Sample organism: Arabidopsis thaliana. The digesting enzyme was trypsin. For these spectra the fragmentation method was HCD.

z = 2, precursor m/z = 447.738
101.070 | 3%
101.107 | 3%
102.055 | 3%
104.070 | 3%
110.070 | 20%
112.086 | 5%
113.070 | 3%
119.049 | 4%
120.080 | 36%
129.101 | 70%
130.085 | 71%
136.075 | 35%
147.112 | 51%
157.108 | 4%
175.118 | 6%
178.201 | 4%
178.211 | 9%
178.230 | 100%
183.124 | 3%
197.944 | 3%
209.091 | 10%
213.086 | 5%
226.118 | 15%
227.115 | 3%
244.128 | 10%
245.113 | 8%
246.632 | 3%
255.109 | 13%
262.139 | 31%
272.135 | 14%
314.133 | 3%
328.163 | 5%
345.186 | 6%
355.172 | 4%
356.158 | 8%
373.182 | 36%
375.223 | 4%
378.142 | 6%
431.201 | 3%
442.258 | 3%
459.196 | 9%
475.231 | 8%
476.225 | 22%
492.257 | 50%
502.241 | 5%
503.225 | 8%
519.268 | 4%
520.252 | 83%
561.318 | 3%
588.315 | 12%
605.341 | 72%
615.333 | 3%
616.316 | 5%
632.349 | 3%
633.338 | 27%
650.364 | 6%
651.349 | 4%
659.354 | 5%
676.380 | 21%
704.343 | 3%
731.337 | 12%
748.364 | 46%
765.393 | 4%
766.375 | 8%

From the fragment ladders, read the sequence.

The 2+ precursor at m/z 447.738 corresponds to a neutral mass of 893.461 Da.

Reading the y ions from the C-terminus, with water plus a proton (19.018) as the start:
y1 147.112: +128.094 = K
y2 262.139: +115.027 = D
y3 375.223: +113.084 = L/I
Delta (MH+ - last y): 519.25 = a gap that this step does not resolve

The b-ion series, read from the N-terminus, with a start of 1.007 (one proton):
b2 272.135: +271.128 = a gap, perhaps D + R
b3 373.182: +101.047 = T
b4 520.252: +147.070 = F
b5 633.338: +113.086 = L/I
b6 748.364: +115.026 = D
Going from the last b ion to the whole peptide (MH+ minus water): 128.09 = K

The steps fix [271.128]TFLDK, where a mass stands for residues that they leave open. L is written for L/I.

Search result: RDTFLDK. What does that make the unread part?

The gap of 271.128 is RD, calculated 271.128.
Whole peptide: calculated 893.461 Da, measured 893.461.

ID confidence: 99%
Peak annotations:
K immonium: 101.107
R-NH3 immonium: 112.086
F immonium: 120.080
y1-H2O: 129.101
y1-NH3: 130.085
y1: 147.112
y2-H2O: 244.128
y2-NH3: 245.113
b2-NH3: 255.109
y2: 262.139
b2: 272.135
a3: 345.186
b3-H2O: 355.172
b3-NH3: 356.158
b3: 373.182
y3: 375.223
a4: 492.257
b4-H2O: 502.241
b4-NH3: 503.225
b4: 520.252
a5: 605.341
b5-H2O: 615.333
b5-NH3: 616.316
b5: 633.338
b6-NH3: 731.337
b6: 748.364